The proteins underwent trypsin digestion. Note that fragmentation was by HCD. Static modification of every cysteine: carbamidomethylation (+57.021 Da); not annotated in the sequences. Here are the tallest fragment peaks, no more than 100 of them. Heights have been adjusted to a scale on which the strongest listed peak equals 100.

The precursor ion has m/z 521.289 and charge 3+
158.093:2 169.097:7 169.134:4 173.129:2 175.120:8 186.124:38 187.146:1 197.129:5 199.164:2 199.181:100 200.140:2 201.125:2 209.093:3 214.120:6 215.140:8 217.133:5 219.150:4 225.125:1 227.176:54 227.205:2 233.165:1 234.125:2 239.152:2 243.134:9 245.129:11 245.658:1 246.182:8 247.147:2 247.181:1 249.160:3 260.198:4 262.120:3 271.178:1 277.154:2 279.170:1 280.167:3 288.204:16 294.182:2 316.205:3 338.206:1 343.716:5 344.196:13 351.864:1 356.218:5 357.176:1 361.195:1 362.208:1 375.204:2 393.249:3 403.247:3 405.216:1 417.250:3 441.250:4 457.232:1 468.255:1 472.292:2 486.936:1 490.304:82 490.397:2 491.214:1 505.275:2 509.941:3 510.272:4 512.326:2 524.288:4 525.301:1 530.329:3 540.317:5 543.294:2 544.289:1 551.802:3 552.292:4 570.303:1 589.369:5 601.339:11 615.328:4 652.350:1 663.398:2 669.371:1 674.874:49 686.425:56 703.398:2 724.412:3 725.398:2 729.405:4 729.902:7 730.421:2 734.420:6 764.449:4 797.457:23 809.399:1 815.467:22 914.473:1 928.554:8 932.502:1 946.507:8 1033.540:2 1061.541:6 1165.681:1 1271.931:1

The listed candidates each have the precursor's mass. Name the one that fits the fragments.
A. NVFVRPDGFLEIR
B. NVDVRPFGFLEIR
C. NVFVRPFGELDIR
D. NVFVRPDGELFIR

A, which is NVFVRPDGFLEIR. b and y ion matches: 11 for A, 9 for B, 8 for C and 9 for D.

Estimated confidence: very high
Peaks accounted for: y11^2 = 674.87, a2 = 186.12, y2 = 288.20, y10^2 = 601.34, y8 = 946.51, y1 = 175.12, y6 = 734.42, b2 = 214.12, y3 = 417.25, y4 = 530.33, internal FVR = 403.25, y12^2 = 724.41, y9^2 = 551.80, y1-NH3 = 158.09, y4-H2O = 512.33, y9-NH3^2 = 543.29, y2-NH3 = 271.18, internal VRPD = 468.26
Probably co-isolated: LLEPVPFVK [z=2] - b2 = 227.18, y2 = 246.18, b3 = 356.22, y3 = 393.25, y4 = 490.30, y5 = 589.37, y6 = 686.43, y7 = 815.47, y8 = 928.55